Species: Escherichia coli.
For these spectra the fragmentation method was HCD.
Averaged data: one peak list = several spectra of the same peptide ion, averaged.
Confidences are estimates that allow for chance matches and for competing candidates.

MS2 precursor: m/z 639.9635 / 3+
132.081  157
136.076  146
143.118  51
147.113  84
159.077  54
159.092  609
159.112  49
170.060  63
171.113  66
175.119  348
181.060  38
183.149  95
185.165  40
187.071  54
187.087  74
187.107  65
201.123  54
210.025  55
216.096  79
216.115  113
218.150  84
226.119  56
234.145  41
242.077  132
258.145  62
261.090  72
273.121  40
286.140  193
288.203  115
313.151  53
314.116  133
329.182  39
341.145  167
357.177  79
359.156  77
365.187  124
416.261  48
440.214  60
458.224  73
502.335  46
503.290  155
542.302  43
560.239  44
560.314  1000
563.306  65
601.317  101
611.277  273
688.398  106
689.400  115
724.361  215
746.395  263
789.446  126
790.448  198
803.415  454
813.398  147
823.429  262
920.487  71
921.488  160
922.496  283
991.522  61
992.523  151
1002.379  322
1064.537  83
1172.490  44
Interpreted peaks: 143.12 IG-CO internal; 159.09 imm(W); 171.11 IG internal; 175.12 y1; 216.10 SQ internal; 261.09 ME internal; 273.12 GSQ internal; 286.14 DIG internal; 288.20 y2; 314.12 b3; 329.18 SQI internal; 365.19 y6-NH3(2+); 416.26 y3; 503.29 y4; 542.30 y5-H2O; 560.31 y5; 746.40 y6; 803.42 y7; 1002.38 b9; 1172.49 b11
Potential peptides: {"Q[Gln->pyro-Glu]AMEDNKSDIGWGSQIR": "almost certain, 99%"}
Share of listed intensity explained: 48%; Cleavages seen: 9 of 16; Species: Escherichia coli